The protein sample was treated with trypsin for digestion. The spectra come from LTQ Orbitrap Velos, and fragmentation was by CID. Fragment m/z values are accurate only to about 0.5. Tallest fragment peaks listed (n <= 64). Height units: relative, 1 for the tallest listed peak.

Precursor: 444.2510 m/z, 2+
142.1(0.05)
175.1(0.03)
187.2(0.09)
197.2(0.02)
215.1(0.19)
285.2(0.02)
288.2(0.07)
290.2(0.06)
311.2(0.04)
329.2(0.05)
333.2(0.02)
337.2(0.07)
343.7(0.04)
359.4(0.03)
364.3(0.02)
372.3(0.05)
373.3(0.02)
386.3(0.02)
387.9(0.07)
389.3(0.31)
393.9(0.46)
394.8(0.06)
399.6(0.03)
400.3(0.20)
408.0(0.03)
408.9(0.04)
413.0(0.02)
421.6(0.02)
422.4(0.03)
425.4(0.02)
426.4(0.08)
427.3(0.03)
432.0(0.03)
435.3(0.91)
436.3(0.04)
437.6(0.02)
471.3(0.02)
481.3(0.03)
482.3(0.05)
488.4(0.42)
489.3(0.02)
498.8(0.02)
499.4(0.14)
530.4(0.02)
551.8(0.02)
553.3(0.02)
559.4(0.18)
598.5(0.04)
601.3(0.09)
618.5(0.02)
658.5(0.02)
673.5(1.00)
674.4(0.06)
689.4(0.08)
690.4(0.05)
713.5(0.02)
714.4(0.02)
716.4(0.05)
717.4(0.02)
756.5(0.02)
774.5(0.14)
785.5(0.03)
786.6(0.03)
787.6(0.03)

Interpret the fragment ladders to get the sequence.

The precursor at m/z 444.2510 with charge 2+ has a neutral mass of 886.487 Da.

y series (read from the C-terminus; start 19.018, water plus a proton):
y1 175.1: +156.1 = R
y2 290.2: +115.1 = D
y3 389.3: +99.1 = V
y4 488.4: +99.1 = V
y5 559.4: +71.0 = A
y6 673.5: +114.1 = N
y7 774.5: +101.0 = T
Gap from the last y ion to MH+: 113.0 = L/I

Here is the b series, read from the N-terminus and starting from a proton (1.007):
b2 215.1: +214.1 = tentatively D + V, or L/I + T, order unknown
b3 329.2: +114.1 = N
b4 400.3: +71.1 = A
b5 499.4: +99.1 = V
b6 598.5: +99.1 = V
b7 713.5: +115.0 = D
Last b ion to whole peptide (MH+, less water): 156.0 = R

The spectrum matches ITNAVVDR, whose calculated mass is 886.487 Da. The ladders do not distinguish L from I.

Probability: 99%
Fragment matches:
673.5	y6
435.3	parent-18(2+)
488.4	y4
389.3	y3
400.3	b4
215.1	b2
559.4	y5
774.5	y7
499.4	b5
187.2	a2
290.2	y2
674.4	y6 13C
329.2	b3
482.3	b5-17
311.2	b3-18
598.5	b6
481.3	b5-18
175.1	y1
197.2	b2-18
489.3	y4 13C
713.5	b7
756.5	y7-18